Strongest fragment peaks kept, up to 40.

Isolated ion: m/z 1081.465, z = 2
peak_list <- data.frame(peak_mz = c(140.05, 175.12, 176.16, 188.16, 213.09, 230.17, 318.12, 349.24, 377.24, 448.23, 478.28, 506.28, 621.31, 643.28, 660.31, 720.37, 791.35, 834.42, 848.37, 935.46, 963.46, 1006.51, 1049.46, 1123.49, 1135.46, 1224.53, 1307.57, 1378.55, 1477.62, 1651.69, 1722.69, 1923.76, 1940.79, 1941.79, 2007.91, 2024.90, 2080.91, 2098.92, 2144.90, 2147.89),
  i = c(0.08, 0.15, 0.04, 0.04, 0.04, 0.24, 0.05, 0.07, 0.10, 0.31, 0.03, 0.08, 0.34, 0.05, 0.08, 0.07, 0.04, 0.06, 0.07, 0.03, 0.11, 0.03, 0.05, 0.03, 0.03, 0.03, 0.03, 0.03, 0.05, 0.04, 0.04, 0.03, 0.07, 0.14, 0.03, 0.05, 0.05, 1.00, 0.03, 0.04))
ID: [TMT6plex]-FEDVNEC[Carbamidomethyl]TM[Oxidation]MPDLC[Carbamidomethyl]R - 95%
Formula: C85[13C]4H141N22[15N]O31S4; Calculated mass: 2160.9151 Da; Intensity explained: 54%; Source protein: Uncharacterized protein (NEMVEDRAFT_v1g212, A7SBZ1); Residues: 362-376; Residues whose order the peaks leave open: P11-D12, L13-C14
Ion assignments: [(175.12, "y1"), (448.23, "y3"), (660.31, "y5"), (791.35, "y6"), (377.24, "b1"), (506.28, "b2"), (621.31, "b3"), (720.37, "b4"), (834.42, "b5"), (963.46, "b6"), (1123.49, "b7"), (1224.53, "b8"), (318.12, "y2-NH3"), (643.28, "y5-NH3"), (1135.46, "y9-CH4SO"), (1378.55, "y11-CH4SO"), (1477.62, "y12-CH4SO"), (1307.57, "b9-CH4SO"), (349.24, "a1"), (478.28, "a2"), (935.46, "a6"), (1049.46, "p-CH4SO(2+)"), (213.09, "int. PD"), (230.17, "intact tag")]

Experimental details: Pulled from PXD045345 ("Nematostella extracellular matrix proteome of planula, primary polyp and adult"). Source species: Nematostella vectensis. Conditions of this sample: material: decellularized mesoglea (extracellular matrix). Digestion was done with trypsin. Instrument = Q Exactive.